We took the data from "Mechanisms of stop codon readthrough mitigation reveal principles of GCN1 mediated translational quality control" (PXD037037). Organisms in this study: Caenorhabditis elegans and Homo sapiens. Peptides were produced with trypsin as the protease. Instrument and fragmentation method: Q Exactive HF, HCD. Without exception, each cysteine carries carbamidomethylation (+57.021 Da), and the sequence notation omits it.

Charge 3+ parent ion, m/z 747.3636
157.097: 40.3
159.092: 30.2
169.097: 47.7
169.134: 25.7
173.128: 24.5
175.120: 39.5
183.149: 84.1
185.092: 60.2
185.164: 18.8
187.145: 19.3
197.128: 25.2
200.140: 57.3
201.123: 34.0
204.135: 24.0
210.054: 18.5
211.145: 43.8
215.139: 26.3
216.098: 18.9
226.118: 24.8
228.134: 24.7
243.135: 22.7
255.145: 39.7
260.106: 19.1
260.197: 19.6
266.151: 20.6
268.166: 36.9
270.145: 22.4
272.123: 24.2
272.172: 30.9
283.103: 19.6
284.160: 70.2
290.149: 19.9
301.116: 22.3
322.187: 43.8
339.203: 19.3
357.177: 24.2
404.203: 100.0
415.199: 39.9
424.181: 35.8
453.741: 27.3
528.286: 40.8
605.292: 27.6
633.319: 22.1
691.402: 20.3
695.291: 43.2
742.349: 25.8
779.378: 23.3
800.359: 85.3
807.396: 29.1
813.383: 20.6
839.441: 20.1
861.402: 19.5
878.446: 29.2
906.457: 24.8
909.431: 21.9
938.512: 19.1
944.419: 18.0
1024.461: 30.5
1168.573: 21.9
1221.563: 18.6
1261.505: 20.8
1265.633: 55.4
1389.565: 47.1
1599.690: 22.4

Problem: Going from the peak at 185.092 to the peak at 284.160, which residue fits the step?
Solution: Gap: 99.068 | Match: valine (V) | Residue mass: 99.068

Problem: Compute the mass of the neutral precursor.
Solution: The calculation (m/z − 1.00728) × 3 returns 2239.069 Da.

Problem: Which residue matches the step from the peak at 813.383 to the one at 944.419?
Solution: A gap of 131.036 fits methionine (M), residue mass 131.040.

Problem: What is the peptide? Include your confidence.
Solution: {"SPVMLLPIGASDDMAHSQNEK": "99%"}

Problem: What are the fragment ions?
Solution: a2 at 157.097, b2 at 185.092, internal-GAS at 216.098, b3-H2O at 266.151, internal-PIG at 268.166, b3 at 284.160, internal-PIGA at 339.203, b4 at 415.199, b5 at 528.286, y5 at 605.292, y13^2 at 695.291, y6 at 742.349, y15^2 at 800.359, y7 at 813.383, y8 at 944.419, y11 at 1261.505, y13 at 1389.565, y15 at 1599.690

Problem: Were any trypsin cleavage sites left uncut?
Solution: Zero missed sites.

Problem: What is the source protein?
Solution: Peptidase M20 dimerisation domain-containing protein (CELE_Y71H2AM.11, Q9BL46, Caenorhabditis elegans), residues 429 to 449.

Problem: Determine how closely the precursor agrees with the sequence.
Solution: Using the theoretical m/z of 747.3610, one obtains an error of +3.4 ppm.